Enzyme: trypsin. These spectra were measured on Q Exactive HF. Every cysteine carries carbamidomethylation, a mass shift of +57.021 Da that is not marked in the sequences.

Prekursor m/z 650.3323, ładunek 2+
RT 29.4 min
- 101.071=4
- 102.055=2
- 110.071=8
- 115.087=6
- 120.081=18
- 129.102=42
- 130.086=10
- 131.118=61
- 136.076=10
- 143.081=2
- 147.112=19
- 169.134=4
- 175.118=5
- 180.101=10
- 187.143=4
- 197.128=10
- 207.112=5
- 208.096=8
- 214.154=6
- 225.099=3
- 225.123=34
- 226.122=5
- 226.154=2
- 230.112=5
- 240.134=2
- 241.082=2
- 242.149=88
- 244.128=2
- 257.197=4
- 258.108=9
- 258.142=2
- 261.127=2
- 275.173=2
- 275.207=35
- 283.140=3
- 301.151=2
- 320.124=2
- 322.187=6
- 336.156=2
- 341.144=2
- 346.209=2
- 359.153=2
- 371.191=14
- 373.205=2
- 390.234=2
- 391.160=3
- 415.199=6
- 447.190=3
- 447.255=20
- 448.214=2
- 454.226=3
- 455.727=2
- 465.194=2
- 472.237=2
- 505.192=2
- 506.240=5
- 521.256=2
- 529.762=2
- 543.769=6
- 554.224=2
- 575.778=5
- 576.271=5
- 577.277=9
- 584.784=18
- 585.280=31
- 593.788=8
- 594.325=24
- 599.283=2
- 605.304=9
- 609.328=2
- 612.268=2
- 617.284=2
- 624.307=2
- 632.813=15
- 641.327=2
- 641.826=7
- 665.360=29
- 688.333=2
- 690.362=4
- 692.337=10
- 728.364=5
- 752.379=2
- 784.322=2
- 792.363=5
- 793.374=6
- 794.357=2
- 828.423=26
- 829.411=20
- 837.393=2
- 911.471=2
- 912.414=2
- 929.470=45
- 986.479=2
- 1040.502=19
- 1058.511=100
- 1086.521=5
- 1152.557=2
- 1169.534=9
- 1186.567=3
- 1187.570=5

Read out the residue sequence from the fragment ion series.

Precursor m/z 650.3323, charge 2+, neutral mass 1298.650 Da.

y series, C-terminal end first, starting from the mass of water plus a proton (19.018):
y1 147.112: +128.094 = K
y2 275.207: +128.095 = K
y3 390.234: +115.027 = D
y4 447.255: +57.021 = G
y5 594.325: +147.070 = F
y6 665.360: +71.035 = A
y7 828.423: +163.063 = Y
y8 929.470: +101.047 = T
y9 1058.511: +129.041 = E
y10 1186.567: +128.056 = Q
The whole peptide (MH+) lies 113.09 above the last y ion, matching L/I

Starting from a proton (1.007), the b series reads from the N-terminus:
b2 242.149: +241.142 = possibly L/I + Q (order not shown)
b3 371.191: +129.042 = E
b4 472.237: +101.046 = T

LQETYAFGDKK matches; calculated mass 1298.651 Da. The mass differences alone cannot distinguish L from I.

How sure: very strong
What each peak is: 101.071 (Q immonium), 102.055 (E immonium), 120.081 (F immonium), 129.102 (y1-H2O), 130.086 (y1-NH3), 136.076 (Y immonium), 147.112 (y1), 214.154 (a2), 225.123 (b2-NH3), 230.112 (internal QE-CO), 242.149 (b2), 244.128 (internal DK), 257.197 (y2-H2O), 258.108 (internal QE), 275.207 (y2), 301.151 (internal GDK), 320.124 (internal FGD), 336.156 (internal TYA), 341.144 (internal QET-H2O), 359.153 (internal QET), 371.191 (b3), 373.205 (y3-NH3), 390.234 (y3), 391.160 (internal AFGD), 447.255 (y4), 454.226 (b4-H2O), 465.194 (internal ETYA), 472.237 (b4), 529.762 (y9^2), 577.277 (b10^2), 584.784 (y10-H2O^2), 585.280 (y10-NH3^2), 593.788 (y10^2), 594.325 (y5), 641.327 (precursor-H2O^2), 665.360 (y6), 688.333 (b6-H2O), 828.423 (y7), 929.470 (y8), 1040.502 (y9-H2O), 1058.511 (y9), 1169.534 (y10-NH3), 1186.567 (y10)
Likely co-fragmented peptide: FSNDM[Oxidation]IACAQK, charge 2, m/z 650.79; its peaks: 275.173 (y2), 346.209 (y3), 506.240 (y4), 690.362 (y6), 837.393 (y7)